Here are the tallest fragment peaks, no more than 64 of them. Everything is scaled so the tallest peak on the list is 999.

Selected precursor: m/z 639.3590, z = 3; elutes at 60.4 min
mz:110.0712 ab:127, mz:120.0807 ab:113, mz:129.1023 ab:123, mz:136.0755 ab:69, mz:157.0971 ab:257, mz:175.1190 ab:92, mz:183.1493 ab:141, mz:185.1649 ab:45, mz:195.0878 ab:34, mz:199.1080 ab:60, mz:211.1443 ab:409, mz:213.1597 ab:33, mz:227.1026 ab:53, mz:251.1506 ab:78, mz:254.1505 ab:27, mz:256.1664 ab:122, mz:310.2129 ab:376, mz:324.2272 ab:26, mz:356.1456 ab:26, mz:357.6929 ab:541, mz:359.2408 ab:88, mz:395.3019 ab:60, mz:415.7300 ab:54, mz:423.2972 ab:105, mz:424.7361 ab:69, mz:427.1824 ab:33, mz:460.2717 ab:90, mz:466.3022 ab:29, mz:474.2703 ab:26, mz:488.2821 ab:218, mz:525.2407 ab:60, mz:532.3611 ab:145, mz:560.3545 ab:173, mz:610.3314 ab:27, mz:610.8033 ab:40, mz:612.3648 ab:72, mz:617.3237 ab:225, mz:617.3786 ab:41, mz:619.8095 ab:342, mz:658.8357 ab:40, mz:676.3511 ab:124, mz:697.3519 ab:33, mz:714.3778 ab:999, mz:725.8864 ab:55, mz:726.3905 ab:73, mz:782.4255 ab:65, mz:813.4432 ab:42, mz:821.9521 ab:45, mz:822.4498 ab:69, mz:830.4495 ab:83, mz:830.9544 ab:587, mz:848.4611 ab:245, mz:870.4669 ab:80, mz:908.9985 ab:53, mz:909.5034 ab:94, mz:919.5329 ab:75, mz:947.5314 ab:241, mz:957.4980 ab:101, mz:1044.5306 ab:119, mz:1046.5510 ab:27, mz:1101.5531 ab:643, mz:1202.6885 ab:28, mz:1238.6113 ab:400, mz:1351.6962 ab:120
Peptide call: VGVPLVLHGSSGVPEEALR
Certainty: 0.99
PTMs: none; Error: +1.3 ppm; Matched intensity: 83%; Cleavages seen: 17 of 18; Stretches of unproven order: A17-L18
Fragment annotation:
175.1190 y1
359.2408 y3
488.2821 y4
617.3237 y5
714.3778 y6
357.6929 y6++
813.4432 y7
870.4669 y8
957.4980 y9
1044.5306 y10
1101.5531 y11
1238.6113 y12
619.8095 y12++
1351.6962 y13
676.3511 y13++
725.8864 y14++
782.4255 y15++
830.9544 y16++
908.9985 y18++
157.0971 b2
256.1664 b3
466.3022 b5
1202.6885 b13
697.3519 y6-NH3
610.8033 y12-H2O++
821.9521 y16-H2O++
129.1023 a2
183.1493 internal PL-CO
185.1649 internal LV-CO
195.0878 internal HG
199.1080 internal PE-CO
211.1443 internal PL
213.1597 internal LV
227.1026 internal PE
251.1506 internal LH
254.1505 internal GVP
310.2129 internal VPL
356.1456 internal PEE
423.2972 internal PLVL
427.1824 internal PEEA
560.3545 internal PLVLH
617.3786 internal PLVLHG
110.0712 Imm-H
726.3905 y14++ iso1
822.4498 y16-H2O++ iso1
909.5034 y18++ iso1

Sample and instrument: Protease: trypsin. Run on Orbitrap Exploris 480, fragmented with HCD.